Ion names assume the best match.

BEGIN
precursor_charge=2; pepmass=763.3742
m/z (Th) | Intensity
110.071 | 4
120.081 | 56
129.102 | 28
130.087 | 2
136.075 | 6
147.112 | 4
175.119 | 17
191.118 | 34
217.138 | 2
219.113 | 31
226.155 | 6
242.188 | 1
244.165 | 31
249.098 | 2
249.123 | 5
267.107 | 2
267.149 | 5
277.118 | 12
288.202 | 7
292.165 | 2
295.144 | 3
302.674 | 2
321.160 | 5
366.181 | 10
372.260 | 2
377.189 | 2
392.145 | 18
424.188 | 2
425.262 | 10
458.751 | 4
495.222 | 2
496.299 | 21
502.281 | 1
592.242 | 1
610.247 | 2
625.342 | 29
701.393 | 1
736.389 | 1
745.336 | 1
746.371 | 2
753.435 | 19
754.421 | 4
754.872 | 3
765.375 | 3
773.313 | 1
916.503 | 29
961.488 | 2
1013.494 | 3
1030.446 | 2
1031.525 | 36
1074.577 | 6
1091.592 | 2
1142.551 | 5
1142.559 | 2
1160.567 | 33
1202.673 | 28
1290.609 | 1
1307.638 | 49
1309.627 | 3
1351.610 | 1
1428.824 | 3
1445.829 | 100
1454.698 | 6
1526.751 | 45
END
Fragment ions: 175.119 y1, 288.202 y2, 425.262 y3, 496.299 y4, 625.342 y5, 753.435 y6, 916.503 y7, 458.751 y7^2+, 1031.525 y8, 1160.567 y9, 1307.638 y10, 1454.698 y11, 219.113 b2, 366.181 b3, 495.222 b4, 610.247 b5, 773.313 b6, 1030.446 b8, 1142.559 y9-H2O, 1290.609 y10-NH3, 592.242 b5-H2O, 191.118 a2, 249.123 internal-FE-CO, 267.149 internal-FF-CO, 277.118 internal-FE, 292.165 internal-YK, 295.144 internal-FF, 392.145 internal-FED, 424.188 internal-FFE, 110.071 Imm-H, 120.081 Imm-F, 136.075 Imm-Y
Leading candidate: AFFEDYKEAHLR
Match probability: 99%
Next best: none in contention
Mods: none
Chemical formula: C71H100N18O20
Precursor error: -1.5 ppm
From protein: L-ascorbate peroxidase (LOC100838031, I1H6P1)
Location: 230-241
Measured neutral mass: 1524.734 Da

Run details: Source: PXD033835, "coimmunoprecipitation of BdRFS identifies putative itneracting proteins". The sample comes from Brachypodium distachyon. Co-IP eluates run briefly on 12.5% SDS-PAGE, excised as single band, reduced, alkylated, in-gel trypsin digested; nanoLC on C18 PepMap 25 cm, 30 min gradient; Q Exactive HF-X top-15 DDA with HCD. The protease used was trypsin. Fragment m/z values are singly charged equivalents where a charge could be assigned, and as recorded otherwise.